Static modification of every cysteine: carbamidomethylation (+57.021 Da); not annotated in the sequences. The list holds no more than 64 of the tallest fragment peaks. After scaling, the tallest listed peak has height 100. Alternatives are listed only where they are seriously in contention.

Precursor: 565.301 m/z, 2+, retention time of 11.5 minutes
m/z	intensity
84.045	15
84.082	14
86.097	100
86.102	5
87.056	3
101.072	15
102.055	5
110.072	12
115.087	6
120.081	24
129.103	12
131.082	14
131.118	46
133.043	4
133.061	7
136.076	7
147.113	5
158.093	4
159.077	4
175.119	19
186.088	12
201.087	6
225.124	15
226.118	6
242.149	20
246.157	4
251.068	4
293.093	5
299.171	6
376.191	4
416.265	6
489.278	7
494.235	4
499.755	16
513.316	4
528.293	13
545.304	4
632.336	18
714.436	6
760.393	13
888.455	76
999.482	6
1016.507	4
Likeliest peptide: LQGAQSEGLAR
Certainty: 99%
Modified residues: none | Formula: C46H80N16O17 | Monoisotopic mass: 1128.5887 Da | Explained intensity: 62% | Source protein: Methyl-accepting chemotaxis protein (MXAN_6962, Q1CWZ6) | Position in protein: 787-797 | Protein's organism: Myxococcus xanthus | Measured neutral mass: 1128.587 Da
Fragment matches:
ion	m/z
imm. E-H2O	84.045
imm. L/I	86.097
imm. Q	101.072
imm. E	102.055
y1-NH3	158.093
y1	175.119
int. QG	186.088
b2-NH3	225.124
b2	242.149
y2	246.157
b3	299.171
y4	416.265
y10-H2O++	499.755
y5	545.304
y6	632.336
y7	760.393
y9	888.455
y10-NH3	999.482
y10	1016.507

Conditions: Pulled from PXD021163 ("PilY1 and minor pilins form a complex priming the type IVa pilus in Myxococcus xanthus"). Material from Myxococcus xanthus DK 1622 was analysed. Sample details: strain: DK1622 derivative. Enzyme: trypsin. The measurements were made on Q Exactive.